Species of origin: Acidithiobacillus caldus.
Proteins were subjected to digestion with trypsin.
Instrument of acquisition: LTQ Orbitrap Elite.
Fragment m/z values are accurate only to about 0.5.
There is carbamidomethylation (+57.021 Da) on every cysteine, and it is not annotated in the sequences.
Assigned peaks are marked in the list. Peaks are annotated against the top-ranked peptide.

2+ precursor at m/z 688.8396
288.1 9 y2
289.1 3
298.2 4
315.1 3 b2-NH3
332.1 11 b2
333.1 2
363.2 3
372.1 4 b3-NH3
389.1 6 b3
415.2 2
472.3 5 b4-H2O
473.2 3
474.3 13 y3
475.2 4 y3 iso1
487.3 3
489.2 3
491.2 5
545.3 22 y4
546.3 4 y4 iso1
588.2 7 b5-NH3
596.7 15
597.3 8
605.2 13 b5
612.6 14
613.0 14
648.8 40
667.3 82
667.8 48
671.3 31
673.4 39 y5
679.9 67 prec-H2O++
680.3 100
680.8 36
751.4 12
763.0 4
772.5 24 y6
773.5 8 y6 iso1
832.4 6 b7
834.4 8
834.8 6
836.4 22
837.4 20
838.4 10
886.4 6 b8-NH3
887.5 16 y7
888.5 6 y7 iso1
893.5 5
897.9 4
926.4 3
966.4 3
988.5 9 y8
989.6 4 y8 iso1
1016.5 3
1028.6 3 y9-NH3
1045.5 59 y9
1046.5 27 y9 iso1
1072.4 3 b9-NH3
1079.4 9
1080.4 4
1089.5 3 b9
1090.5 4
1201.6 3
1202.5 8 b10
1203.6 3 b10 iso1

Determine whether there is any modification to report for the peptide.
Yes: carbamylation on the N-terminus.

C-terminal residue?
Arginine, symbol R.

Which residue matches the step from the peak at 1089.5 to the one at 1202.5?
Between the peaks lies a gap of 113.0, matching leucine or isoleucine (L/I), for which the residue mass is 113.1.

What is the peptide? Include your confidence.
[+43.0058]-CKGTDVQAWIR (0.85)

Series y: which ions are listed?
y2, y3, y4, y5, y6, y7, y8 and y9.